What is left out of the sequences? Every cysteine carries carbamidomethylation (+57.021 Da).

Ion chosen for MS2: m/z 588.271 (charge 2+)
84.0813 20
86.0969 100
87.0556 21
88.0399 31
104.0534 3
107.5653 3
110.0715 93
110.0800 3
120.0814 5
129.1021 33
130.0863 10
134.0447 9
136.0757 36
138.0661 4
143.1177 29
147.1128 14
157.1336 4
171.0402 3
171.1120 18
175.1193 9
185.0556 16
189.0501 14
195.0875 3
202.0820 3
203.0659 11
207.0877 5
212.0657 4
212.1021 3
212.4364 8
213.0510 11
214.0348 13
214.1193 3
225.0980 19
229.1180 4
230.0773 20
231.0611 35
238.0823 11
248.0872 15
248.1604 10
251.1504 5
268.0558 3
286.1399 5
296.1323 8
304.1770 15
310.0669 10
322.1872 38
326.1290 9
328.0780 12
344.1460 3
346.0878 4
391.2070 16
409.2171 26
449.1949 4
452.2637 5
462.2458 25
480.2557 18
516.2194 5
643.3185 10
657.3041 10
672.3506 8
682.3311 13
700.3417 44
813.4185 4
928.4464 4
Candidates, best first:
  ALHSAYGLDND (confident, 99%)
Calculated mass: 1174.5255 Da
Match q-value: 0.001
Protein: Aspartokinase (SAMN04488557_3642, A0A1I7NUD3)
Position in protein: 476-486
Residues whose order the peaks leave open: A1-H3
Assigned peaks:
84.0813 20 unassigned
86.0969 100 Imm-L/I
87.0556 21 Imm-N
88.0399 31 Imm-D
104.0534 3 unassigned
107.5653 3 unassigned
110.0715 93 Imm-H
110.0800 3 unassigned
120.0814 5 unassigned
129.1021 33 unassigned
130.0863 10 unassigned
134.0447 9 y1
136.0757 36 Imm-Y
138.0661 4 unassigned
143.1177 29 internal GL-CO
147.1128 14 unassigned
157.1336 4 a2
171.0402 3 unassigned
171.1120 18 internal GL
175.1193 9 unassigned
185.0556 16 unassigned
189.0501 14 unassigned
195.0875 3 unassigned
202.0820 3 unassigned
203.0659 11 unassigned
207.0877 5 internal HS-H2O
212.0657 4 unassigned
212.1021 3 unassigned
212.4364 8 unassigned
213.0510 11 unassigned
214.0348 13 unassigned
214.1193 3 unassigned
225.0980 19 internal HS
229.1180 4 internal LD
230.0773 20 y2-H2O
231.0611 35 y2-NH3
238.0823 11 unassigned
248.0872 15 y2
248.1604 10 unassigned
251.1504 5 internal LH
268.0558 3 unassigned
286.1399 5 internal GLD
296.1323 8 internal HSA
304.1770 15 b3-H2O
310.0669 10 unassigned
322.1872 38 b3
326.1290 9 unassigned
328.0780 12 unassigned
344.1460 3 unassigned
346.0878 4 y3-NH3
391.2070 16 b4-H2O
409.2171 26 b4
449.1949 4 unassigned
452.2637 5 a5
462.2458 25 b5-H2O
480.2557 18 b5
516.2194 5 unassigned
643.3185 10 b6
657.3041 10 unassigned
672.3506 8 unassigned
682.3311 13 b7-H2O
700.3417 44 b7
813.4185 4 b8
928.4464 4 b9

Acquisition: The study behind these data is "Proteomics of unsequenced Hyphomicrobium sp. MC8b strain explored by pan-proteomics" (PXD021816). The biological material was derived from Hyphomicrobium sp. MC8b. Sample conditions: strain: MC8b; material: cells; medium: mineral minimal medium; time: exponential phase; genome: PRJEB40967. Digestion: trypsin. Instrument of acquisition: Q Exactive HF.